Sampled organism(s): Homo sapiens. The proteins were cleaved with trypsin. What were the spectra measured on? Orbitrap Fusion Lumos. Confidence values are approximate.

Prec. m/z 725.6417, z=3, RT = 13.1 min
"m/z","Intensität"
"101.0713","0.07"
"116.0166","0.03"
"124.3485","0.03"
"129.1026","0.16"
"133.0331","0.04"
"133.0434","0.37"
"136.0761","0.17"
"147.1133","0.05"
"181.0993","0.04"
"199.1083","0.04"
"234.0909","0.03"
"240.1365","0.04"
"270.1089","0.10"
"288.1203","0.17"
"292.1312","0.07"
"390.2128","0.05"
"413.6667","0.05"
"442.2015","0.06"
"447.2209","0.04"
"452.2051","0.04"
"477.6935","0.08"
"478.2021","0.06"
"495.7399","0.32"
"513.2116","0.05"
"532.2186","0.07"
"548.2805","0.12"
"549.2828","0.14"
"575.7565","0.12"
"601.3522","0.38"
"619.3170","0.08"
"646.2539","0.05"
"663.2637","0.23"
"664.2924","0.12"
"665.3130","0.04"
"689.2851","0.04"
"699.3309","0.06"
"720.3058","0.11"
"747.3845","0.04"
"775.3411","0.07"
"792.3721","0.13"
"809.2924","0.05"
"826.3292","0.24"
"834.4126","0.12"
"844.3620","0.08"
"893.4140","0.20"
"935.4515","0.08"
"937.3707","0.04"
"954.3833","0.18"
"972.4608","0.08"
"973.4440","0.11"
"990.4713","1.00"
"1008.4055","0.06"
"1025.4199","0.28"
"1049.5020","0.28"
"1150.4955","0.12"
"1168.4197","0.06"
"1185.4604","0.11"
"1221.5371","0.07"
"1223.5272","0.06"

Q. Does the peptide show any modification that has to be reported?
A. Yes, it is modified: carbamidomethylation on C4, carbamidomethylation on C9 and carbamidomethylation on C14.

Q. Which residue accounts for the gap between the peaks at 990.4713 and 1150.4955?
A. That is a gap of 160.0242, so it matches cysteine (C) with carbamidomethylation (residue mass 160.0306).

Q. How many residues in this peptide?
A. 17 amino acid residues.

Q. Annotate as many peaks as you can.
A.
imm Q	101.0713
y1-H2O	129.1026
imm C(cam)	133.0434
imm Y	136.0761
y1	147.1133
int. PT-H2O	181.0993
int. PT	199.1083
b2-H2O	240.1365
int. YQ	292.1312
b6²⁺	413.6667
b7²⁺	477.6935
y8²⁺	495.7399
b8²⁺	513.2116
b4	532.2186
y4	549.2828
y9²⁺	575.7565
b5	663.2637
y6-NH3	775.3411
y6	792.3721
b6-NH3	809.2924
b6	826.3292
y7	893.4140
b7-NH3	937.3707
b7	954.3833
y8-H2O	972.4608
y8-NH3	973.4440
y8	990.4713
b8-NH3	1008.4055
b8	1025.4199
y9	1150.4955
b9-NH3	1168.4197
b9	1185.4604
y10	1221.5371

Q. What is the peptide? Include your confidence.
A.
1. KENC[+57.0215]MYQAC[+57.0215]PTQDC[+57.0215]NKK (prob. 99%)
Probably co-isolated: ATDLGGTSQAGTSQR/2 at m/z 725.35, with b3 288.1203, y3 390.2128, y5 548.2805, y6 619.3170, y8 834.4126, y9 935.4515, y11 1049.5020